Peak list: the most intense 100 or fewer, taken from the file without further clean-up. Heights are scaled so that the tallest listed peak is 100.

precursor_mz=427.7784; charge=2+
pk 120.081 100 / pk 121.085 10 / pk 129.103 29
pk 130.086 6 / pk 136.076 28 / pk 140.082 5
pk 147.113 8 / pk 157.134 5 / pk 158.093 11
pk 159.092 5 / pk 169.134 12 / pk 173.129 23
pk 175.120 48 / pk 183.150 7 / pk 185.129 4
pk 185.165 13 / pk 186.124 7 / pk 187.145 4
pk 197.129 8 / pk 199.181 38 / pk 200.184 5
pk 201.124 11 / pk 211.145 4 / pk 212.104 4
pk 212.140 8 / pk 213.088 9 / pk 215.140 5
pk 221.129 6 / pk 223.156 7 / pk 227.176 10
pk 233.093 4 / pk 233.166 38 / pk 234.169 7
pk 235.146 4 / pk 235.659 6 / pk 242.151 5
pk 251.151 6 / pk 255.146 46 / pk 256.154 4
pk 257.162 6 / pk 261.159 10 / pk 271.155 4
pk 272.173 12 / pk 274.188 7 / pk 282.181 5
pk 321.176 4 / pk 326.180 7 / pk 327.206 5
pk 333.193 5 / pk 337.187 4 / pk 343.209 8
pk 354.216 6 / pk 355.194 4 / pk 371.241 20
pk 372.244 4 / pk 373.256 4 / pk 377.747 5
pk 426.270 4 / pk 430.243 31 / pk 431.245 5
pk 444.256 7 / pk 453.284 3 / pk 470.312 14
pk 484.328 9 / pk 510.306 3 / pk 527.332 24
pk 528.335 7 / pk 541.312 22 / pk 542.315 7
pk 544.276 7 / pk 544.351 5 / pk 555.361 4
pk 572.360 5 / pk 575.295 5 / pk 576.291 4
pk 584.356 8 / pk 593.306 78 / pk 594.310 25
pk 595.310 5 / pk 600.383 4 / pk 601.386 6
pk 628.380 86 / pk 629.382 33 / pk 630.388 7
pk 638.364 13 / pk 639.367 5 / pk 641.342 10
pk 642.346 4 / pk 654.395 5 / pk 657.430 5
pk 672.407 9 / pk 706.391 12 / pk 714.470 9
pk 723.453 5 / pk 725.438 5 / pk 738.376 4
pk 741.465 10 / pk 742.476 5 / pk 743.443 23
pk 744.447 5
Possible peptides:
* LLTGPVVR, 50%
* ILTGPVVR, 50%
Explained peaks, assuming the first: 158.093: y1-NH3, 175.120: y1, 199.181: a2, 200.184: a2 iso1, 227.176: b2, 235.659: y4++, 257.162: y2-NH3, 274.188: y2, 373.256: y3, 453.284: y4-NH3, 470.312: y4, 510.306: y5-NH3, 527.332: y5, 528.335: y5 iso1, 628.380: y6, 629.382: y6 iso1, 630.388: y6 iso2, 723.453: y7-H2O, 741.465: y7

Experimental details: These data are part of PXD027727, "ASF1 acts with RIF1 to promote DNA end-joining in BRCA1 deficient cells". Biological source: Homo sapiens. Streptavidin then S-protein tandem affinity purification from NETN lysates; SDS-PAGE, Coomassie bands excised, in-gel trypsin digestion; nano RP-HPLC 5-35% acetonitrile gradient; Q Exactive HF positive mode DDA; Mascot search. The protease here was trypsin. MS/MS on Q Exactive HF, fragmentation by HCD.